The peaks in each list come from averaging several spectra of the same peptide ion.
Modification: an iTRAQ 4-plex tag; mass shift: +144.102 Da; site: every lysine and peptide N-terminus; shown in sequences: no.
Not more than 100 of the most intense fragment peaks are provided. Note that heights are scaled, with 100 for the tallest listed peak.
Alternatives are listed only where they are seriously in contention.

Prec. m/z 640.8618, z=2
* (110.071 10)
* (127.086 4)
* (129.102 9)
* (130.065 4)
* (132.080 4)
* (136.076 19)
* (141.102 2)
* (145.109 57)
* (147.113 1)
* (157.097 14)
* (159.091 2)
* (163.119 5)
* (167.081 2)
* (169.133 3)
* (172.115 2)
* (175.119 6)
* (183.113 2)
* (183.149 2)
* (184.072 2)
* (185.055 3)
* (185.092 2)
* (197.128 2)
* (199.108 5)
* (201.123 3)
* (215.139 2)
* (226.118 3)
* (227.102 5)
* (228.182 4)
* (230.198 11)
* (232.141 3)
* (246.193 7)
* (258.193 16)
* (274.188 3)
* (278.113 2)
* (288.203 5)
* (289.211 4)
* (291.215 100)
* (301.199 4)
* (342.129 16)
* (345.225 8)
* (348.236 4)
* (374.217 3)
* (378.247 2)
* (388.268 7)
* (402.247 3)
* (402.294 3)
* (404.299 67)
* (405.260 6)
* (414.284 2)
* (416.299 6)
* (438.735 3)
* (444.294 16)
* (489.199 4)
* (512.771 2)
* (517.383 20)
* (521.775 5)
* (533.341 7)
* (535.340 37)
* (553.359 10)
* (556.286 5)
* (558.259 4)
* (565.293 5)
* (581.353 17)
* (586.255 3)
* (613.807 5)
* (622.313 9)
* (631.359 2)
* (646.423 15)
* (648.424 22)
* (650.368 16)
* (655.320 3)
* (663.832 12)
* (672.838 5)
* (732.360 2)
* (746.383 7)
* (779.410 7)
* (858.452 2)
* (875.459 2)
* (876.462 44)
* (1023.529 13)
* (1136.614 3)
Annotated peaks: 291.215 [y1]; 404.299 [y2]; 535.340 [y3]; 650.368 [y4]; 779.410 [y5]; 876.462 [y6]; 438.735 [y6++]; 1023.529 [y7]; 258.193 [b1]; 405.260 [b2]; 631.359 [b4]; 746.383 [b5]; 274.188 [y1-NH3]; 858.452 [y6-H2O]; 230.198 [a1]; 199.108 [int. PE-CO]; 227.102 [int. PE]; 342.129 [int. PED]; 489.199 [int. FPED]; 586.255 [int. PEDML]; 145.109 [whole tag]
First choice: IFPEDMLK 99%
Modifications: only the fixed ones
Calculated mass: 1279.7090 Da
Explained intensity: 55%
Cleavages seen: 7 of 7
Residues the ladder does not order: none

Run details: The sample under study is from Plasmodium falciparum. MS2 fragmentation method: HCD.